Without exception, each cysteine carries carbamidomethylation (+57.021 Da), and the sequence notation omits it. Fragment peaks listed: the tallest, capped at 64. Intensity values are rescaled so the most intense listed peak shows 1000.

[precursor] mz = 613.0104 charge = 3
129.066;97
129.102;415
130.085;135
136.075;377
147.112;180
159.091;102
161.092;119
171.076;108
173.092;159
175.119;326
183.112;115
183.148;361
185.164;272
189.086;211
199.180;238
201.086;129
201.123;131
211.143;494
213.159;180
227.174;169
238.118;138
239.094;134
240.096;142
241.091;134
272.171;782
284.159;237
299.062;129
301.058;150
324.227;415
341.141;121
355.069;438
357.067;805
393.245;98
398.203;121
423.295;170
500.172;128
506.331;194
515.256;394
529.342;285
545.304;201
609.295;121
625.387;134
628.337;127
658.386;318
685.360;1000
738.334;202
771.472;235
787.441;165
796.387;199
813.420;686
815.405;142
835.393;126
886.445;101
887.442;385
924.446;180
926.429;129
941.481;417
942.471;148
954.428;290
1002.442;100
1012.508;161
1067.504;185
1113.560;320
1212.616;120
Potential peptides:
#1 TSLPLLVTAQQGLNEPR (confidence 0.99)
Modified residues: none
Theoretical neutral mass: 1836.0105 Da
Matched intensity: 40%
Cleavages seen: 11 of 16
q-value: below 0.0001
Organism: Bacillus atrophaeus
Measured neutral mass: 1836.009 Da
Order not fixed by the main ion series: T1-S2, L3-L6, N14-E15
Interpreted peaks:
129.066;97 n/a
129.102;415 n/a
130.085;135 n/a
136.075;377 n/a
147.112;180 n/a
159.091;102 n/a
161.092;119 a2
171.076;108 b2-H2O
173.092;159 n/a
175.119;326 y1
183.112;115 n/a
183.148;361 n/a
185.164;272 n/a
189.086;211 b2
199.180;238 n/a
201.086;129 n/a
201.123;131 n/a
211.143;494 n/a
213.159;180 n/a
227.174;169 n/a
238.118;138 n/a
239.094;134 n/a
240.096;142 n/a
241.091;134 n/a
272.171;782 y2
284.159;237 b3-H2O
299.062;129 n/a
301.058;150 n/a
324.227;415 int. LPL
341.141;121 n/a
355.069;438 n/a
357.067;805 n/a
393.245;98 n/a
398.203;121 y7-H2O 2+
423.295;170 int. PLLV
500.172;128 n/a
506.331;194 n/a
515.256;394 y4
529.342;285 n/a
545.304;201 n/a
609.295;121 n/a
625.387;134 b6
628.337;127 y5
658.386;318 n/a
685.360;1000 y6
738.334;202 n/a
771.472;235 n/a
787.441;165 n/a
796.387;199 y7-NH3
813.420;686 y7
815.405;142 n/a
835.393;126 n/a
886.445;101 n/a
887.442;385 n/a
924.446;180 y8-NH3
926.429;129 n/a
941.481;417 y8
942.471;148 n/a
954.428;290 n/a
1002.442;100 n/a
1012.508;161 y9
1067.504;185 n/a
1113.560;320 y10
1212.616;120 y11
Probable second peptide in the scan: DGSLHVEPIAGVYWYK [z=3] - y1 = 147.112, b6 = 609.295, b7 = 738.334, y6 = 815.405, b8 = 835.393, y7 = 886.445

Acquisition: Biological source: Bacillus atrophaeus ATCC 9372. Conditions of this sample: strain: ATCC 9372; material: spores; extract: SDS-PAGE single band, trypsin digest. Cleavage enzyme: trypsin. Data were collected on Q Exactive HF.